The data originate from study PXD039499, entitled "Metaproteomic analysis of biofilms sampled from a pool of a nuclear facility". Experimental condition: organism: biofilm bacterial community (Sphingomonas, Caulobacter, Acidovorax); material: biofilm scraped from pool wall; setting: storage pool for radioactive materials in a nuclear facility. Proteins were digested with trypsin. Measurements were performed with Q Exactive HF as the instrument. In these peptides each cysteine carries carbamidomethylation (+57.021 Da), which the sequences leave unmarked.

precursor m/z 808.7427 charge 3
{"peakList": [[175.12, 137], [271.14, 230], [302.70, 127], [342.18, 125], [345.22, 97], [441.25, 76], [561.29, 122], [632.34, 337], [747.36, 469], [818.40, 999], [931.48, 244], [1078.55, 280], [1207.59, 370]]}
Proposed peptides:
  AAQAVDYVGAGTIEFIADASEGLR (99%)
Intensity explained: 96%; Backbone bonds with an ion: 12 of 23; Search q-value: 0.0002; Neutral mass: 2423.206 Da
Fragment annotation:
818.40: b8
747.36: y7
1207.59: y11
632.34: y6
1078.55: y10
931.48: y9
271.14: b3
175.12: y1
342.18: b4
561.29: y5
345.22: y3
441.25: b5